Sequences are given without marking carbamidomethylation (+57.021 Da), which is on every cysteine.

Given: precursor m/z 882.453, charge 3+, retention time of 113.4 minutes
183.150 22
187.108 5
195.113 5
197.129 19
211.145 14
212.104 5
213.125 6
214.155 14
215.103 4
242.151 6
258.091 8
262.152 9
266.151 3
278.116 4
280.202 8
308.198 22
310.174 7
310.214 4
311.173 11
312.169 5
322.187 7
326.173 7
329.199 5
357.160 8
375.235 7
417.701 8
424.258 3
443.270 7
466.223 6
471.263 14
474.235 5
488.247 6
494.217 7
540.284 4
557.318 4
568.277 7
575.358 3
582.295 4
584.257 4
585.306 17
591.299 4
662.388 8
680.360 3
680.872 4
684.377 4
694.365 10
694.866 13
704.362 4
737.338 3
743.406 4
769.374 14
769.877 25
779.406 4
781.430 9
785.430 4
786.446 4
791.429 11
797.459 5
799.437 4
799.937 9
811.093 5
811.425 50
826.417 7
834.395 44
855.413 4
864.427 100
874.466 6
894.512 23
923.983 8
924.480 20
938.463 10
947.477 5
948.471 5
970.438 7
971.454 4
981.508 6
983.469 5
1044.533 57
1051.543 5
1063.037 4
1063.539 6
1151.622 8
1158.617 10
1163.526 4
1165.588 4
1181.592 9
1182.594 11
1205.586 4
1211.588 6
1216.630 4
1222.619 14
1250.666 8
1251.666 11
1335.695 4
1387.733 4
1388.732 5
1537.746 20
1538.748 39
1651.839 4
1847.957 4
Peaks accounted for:
  1222.62 y11
  214.16 a2
  791.43 y7
  938.46 y8
  1158.62 y11-CH4SO
  262.15 y2
  662.39 y6
  375.24 y3
  1211.59 b11
  874.47 y8-CH4SO
  242.15 b2
  983.47 b9
  1051.54 y9
  1335.70 y12
  1165.59 y10
  1205.59 y11-NH3
  575.36 y5
Possible peptides:
1. QLPLDEETGIDVLGNLM(ox)ESSIISR, 90%
Molecular formula: C112H189N29O42S; Explained intensity: 12%; Bonds covered: 13 of 23; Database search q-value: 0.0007; Observed mass: 2644.337 Da; Order not fixed by the main ion series: Q1-L2, P3-G9, I10-D11, S20-I21, S23-R24

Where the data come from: In terms of species, the sample is from Bombyx mori. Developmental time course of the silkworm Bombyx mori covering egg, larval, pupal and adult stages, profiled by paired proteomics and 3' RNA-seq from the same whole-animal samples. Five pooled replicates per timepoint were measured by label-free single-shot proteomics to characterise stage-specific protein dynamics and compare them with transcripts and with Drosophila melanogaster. Conditions of this sample: material: whole animal; time: pupa, day 3 post-pupation; stage: pupa. Digestion of the proteins employed trypsin. Acquisition details: instrument Orbitrap Exploris 480, fragmentation HCD.